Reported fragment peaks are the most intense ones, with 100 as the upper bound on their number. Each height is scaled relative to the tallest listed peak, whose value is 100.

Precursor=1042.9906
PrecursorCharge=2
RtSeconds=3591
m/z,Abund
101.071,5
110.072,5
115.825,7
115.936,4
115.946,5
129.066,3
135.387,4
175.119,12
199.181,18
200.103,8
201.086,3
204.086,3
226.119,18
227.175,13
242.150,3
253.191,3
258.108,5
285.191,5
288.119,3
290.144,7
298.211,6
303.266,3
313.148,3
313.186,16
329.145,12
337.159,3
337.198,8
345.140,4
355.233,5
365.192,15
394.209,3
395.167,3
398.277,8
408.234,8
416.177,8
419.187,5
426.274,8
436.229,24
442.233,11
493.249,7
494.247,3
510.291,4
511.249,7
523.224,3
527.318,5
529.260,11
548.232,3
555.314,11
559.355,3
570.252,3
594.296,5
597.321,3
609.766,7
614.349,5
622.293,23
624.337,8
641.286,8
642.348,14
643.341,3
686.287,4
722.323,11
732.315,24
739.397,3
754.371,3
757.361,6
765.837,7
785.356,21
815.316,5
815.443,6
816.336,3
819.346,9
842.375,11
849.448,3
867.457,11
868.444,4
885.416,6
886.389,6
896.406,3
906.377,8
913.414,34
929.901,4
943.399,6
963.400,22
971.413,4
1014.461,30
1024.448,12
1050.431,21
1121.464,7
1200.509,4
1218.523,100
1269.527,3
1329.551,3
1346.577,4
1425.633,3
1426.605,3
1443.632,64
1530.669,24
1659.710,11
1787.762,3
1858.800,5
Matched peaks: y1 +R (175.119) | y2 +D (290.144) | y3 +E (419.187) | y4 +E (548.232) | y6 +PS (732.315) | y7 +S (819.346) | y8 +S (906.377) | y9 +G (963.400) | y10 +S (1050.431) | y11 +A (1121.464) | y12 +P (1218.523) | y12(2+) (609.766) | y13 +Q (1346.577) | y14 +P (1443.632) | y14(2+) (722.323) | y15 +S (1530.669) | y15(2+) (765.837) | y16 +E (1659.710) | y18 +GA (1787.762) | y19 +A (1858.800) | y19(2+) (929.901) | b2 +LI (227.175) | b3 +A (298.211) | b4 +G (355.233) | b5 +A (426.274) | b6 +E (555.314) | b7 +S (642.348) | b8 +P (739.397) | b9 +Q (867.457) | y12-H2O (1200.509) | y13-NH3 (1329.551) | y14-H2O (1425.633) | y14-NH3 (1426.605) | b7-H2O (624.337) | b9-H2O (849.448) | a2 (199.181) | a5 (398.277) | a6 (527.318) | a7 (614.349) | int AG (129.066) | int AGA (200.103) | int AE (201.086) | int PQ (226.119) | int IAG (242.150) | int GAE (258.108) | int AES (288.119) | int SPQ (313.148) | int IAGA (313.186) | int AGAE (329.145) | int GAES (345.140) | int PQPA (394.209) | imm Q (101.071)
Leading candidate: LIAGAESPQPASGSSPSEEDR (99%)
Modified residues: none
Chemical formula: C85H137N25O36
Calculated mass: 2083.9658 Da
Mass error: +0.4 ppm
Cleavages seen: 18 of 20
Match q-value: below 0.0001
From protein: Protein kinase C epsilon type (PRKCE, Q02156)
Neutral mass: 2083.967 Da
Residues whose order the peaks leave open: P16-S17

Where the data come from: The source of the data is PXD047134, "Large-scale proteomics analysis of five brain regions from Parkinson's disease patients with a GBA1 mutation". Sample organism: Homo sapiens. Enzyme used for proteolysis: trypsin. Instrument used: Q Exactive HF. Fragmentation used: HCD.